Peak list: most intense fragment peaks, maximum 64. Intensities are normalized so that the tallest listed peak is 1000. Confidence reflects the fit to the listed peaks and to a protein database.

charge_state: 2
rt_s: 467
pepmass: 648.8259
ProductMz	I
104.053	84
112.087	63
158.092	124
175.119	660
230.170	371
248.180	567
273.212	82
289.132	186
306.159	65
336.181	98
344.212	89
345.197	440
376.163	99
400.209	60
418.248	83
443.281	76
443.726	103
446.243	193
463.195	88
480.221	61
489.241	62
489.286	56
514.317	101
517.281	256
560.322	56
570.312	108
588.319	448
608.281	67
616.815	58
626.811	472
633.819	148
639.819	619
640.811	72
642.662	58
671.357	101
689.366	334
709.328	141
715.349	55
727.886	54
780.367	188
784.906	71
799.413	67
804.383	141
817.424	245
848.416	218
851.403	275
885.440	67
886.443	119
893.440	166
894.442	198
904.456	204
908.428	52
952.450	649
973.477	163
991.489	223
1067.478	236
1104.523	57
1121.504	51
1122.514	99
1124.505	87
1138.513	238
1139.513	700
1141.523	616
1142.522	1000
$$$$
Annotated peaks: 104.053 (M immonium), 112.087 (R-NH3 immonium), 158.092 (y(1)-NH3), 175.119 (y(1)), 230.170 (tag ion), 289.132 (y(2)-NH3), 306.159 (y(2)), 345.197 (b(1)), 376.163 (y(3)-NH3), 418.248 (a(2)), 446.243 (b(2)), 463.195 (y(4)-NH3), 480.221 (y(4)), 489.286 (a(3)), 517.281 (b(3)), 560.322 (a(4)), 570.312 (b(4)-H2O), 588.319 (b(4)), 608.281 (y(5)), 639.819 (precursor-H2O 2+), 671.357 (b(5)-H2O), 689.366 (b(5)), 709.328 (y(6)), 780.367 (y(7)), 799.413 (b(6)-H2O), 817.424 (b(6)), 851.403 (y(8)), 886.443 (b(7)-H2O), 904.456 (b(7)), 952.450 (y(9)), 973.477 (b(8)-H2O), 991.489 (b(8)), 1104.523 (b(9)-H2O)
Peptide call: [+229.1629]-DTAATQSSMR (99%)
Mods: a TMT 6/10/11-plex tag on the N-terminus | Chemical formula: C48[13C]4H90N15[15N]O20S | Calculated mass: 1295.6343 Da | Intensity explained: 53% | Cleavages seen: 9 of 9 | Source protein: Uncharacterized protein (CTHT_0007650, G0RYR7) | Location: 392-401 | Protein's organism: Chaetomium thermophilum | Residues the ladder does not order: none

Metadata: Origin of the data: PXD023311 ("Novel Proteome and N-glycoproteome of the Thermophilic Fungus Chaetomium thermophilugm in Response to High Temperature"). Sampled organism(s): Thermochaetoides thermophila. Digestion of the proteins employed trypsin. How were the spectra acquired? On Q Exactive Plus, using HCD.